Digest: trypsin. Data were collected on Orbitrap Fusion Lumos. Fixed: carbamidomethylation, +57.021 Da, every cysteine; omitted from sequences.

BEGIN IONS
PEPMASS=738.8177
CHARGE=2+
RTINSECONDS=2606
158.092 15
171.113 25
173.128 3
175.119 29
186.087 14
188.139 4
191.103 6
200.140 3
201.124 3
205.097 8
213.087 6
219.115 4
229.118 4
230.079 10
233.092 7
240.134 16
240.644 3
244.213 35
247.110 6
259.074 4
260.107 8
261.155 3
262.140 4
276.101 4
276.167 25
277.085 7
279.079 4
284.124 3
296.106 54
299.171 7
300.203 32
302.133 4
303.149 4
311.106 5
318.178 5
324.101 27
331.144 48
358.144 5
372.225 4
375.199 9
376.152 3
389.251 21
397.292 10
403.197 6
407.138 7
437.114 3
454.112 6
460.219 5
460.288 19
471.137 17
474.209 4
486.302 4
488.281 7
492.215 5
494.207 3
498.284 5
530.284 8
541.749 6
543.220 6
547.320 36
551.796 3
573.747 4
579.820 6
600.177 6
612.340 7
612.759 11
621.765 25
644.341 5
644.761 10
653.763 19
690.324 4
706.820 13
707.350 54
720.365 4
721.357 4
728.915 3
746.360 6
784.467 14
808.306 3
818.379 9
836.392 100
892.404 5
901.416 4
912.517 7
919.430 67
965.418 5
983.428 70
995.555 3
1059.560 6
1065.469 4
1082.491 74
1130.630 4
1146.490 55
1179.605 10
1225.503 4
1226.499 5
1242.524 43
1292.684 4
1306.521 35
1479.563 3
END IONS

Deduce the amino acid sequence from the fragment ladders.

Taking the precursor at m/z 738.8177 with its charge of 2+, we get a neutral mass of 1475.621 Da.

The y ions, taken from the C-terminus, build up from water plus a proton (19.018):
y1 175.119: +156.101 = R
y2 276.167: +101.048 = T
y3 389.251: +113.084 = L/I
y4 460.288: +71.037 = A
y5 547.320: +87.032 = S
y6 707.350: +160.030 = C(+57.02)
y7 836.392: +129.042 = E
y8 983.428: +147.036 = M(+15.99)
y9 1146.490: +163.062 = Y
y10 1306.521: +160.031 = C(+57.02)
Last y ion to whole peptide (MH+): 170.11 = a gap that could be A + V, or G + L/I

In the b series, reading runs from the N-terminus and begins at a proton (1.007):
b2 171.113: +170.106 = a gap that could be A + V, or G + L/I
b3 331.144: +160.031 = C(+57.02)
b4 494.207: +163.063 = Y

Result: (170.106 Da)CYM[Oxidation]ECSALTR, incomplete where a mass is shown. I and L are not distinguished.

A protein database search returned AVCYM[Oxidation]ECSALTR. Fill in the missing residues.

AV accounts for the 170.106 gap (calc. 170.106).
Its calculated mass is 1475.621 Da, and the precursor gives 1475.621.

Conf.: 99%
Assigned peaks: {"y1-NH3+": 158.092, "b2+": 171.113, "y1+": 175.119, "internal-M[Oxidation]E-H2O": 259.074, "internal-VC": 260.107, "y2+": 276.167, "internal-M[Oxidation]E": 277.085, "internal-CY-CO": 296.106, "a3+": 303.149, "internal-YM[Oxidation]": 311.106, "internal-CY": 324.101, "b3+": 331.144, "y3-NH3+": 372.225, "y3+": 389.251, "internal-M[Oxidation]EC": 437.114, "y8-CH4SO++": 460.219, "y4+": 460.288, "internal-CYM[Oxidation]": 471.137, "y8++": 492.215, "b4+": 494.207, "y9-CH4SO++": 541.749, "y5+": 547.320, "y9++": 573.747, "internal-CYM[Oxidation]E": 600.177, "y10-CH4SO++": 621.765, "y10-H2O++": 644.761, "y10++": 653.763, "y6-NH3+": 690.324, "parent-CH4SO++": 706.820, "y6+": 707.350, "y7-H2O+": 818.379, "y7+": 836.392, "y8-CH4SO+": 919.430, "y8-H2O+": 965.418, "y8+": 983.428, "y9-CH4SO+": 1082.491, "y9+": 1146.490, "y10-CH4SO+": 1242.524, "y10+": 1306.521}